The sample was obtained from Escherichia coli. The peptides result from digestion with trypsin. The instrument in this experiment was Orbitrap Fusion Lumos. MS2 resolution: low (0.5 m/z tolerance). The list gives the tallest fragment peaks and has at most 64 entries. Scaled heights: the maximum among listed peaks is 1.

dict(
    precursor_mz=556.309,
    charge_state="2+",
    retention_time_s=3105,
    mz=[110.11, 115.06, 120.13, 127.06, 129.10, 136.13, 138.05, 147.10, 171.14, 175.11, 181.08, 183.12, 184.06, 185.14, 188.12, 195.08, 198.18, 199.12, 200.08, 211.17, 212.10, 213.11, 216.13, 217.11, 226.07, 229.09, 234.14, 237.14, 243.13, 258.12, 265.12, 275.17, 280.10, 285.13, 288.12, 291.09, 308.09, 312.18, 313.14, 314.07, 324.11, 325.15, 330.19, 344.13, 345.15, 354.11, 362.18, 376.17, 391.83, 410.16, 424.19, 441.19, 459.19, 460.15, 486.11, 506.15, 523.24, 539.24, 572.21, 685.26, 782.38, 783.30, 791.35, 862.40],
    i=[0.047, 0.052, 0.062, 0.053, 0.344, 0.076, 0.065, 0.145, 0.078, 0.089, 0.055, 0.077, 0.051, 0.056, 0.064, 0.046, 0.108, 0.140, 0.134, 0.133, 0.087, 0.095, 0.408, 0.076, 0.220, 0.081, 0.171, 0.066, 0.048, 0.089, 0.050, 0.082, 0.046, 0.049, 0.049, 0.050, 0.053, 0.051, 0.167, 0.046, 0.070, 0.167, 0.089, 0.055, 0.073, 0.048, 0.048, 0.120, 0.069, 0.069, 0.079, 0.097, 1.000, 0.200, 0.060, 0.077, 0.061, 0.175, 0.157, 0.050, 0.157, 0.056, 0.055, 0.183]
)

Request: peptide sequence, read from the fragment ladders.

The precursor is at m/z 556.309, its charge is 2+, and its neutral mass is 1110.603 Da.

y-ion series, C-terminus onward, starting at 19.018 (water plus a proton):
y1 147.10: +128.08 = K/Q
y2 234.14: +87.04 = S
y3 362.18: +128.04 = K/Q
y4 459.19: +97.01 = P
y5 572.21: +113.02 = L/I
y7 782.38: +210.17 = possibly L/I + P
How far from the last y ion to MH+? 329.23 = an unassigned stretch

b series, N-terminal residue first, counted from a proton (1.007):
b2 216.13: +215.12 = possibly K/Q + S, or N + T
b3 330.19: +114.06 = N

Putting the steps together: [215.12 Da]N[210.17 Da]LP(K/Q)S(K/Q). This is not a full sequence. Leu and Ile weigh the same, so both are written L.

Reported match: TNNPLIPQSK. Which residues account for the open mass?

215.12: TN, 215.091 by calculation
210.17: PL, 210.137 by calculation
The peptide's calculated mass is 1110.603 Da.

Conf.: confident
Marked peaks: 147.10 [y1+], 234.14 [y2+], 362.18 [y3+], 459.19 [y4+], 572.21 [y5+], 782.38 [y7+], 216.13 [b2+], 330.19 [b3+], 129.10 [y1-H2O+], 344.13 [y3-H2O+], 345.15 [y3-NH3+], 441.19 [y4-H2O+], 198.18 [b2-H2O+], 199.12 [b2-NH3+], 312.18 [b3-H2O+], 313.14 [b3-NH3+], 410.16 [b4-NH3+], 523.24 [b5-NH3+], 188.12 [a2+], 460.15 [y4+ 13C], 783.30 [y7+ 13C]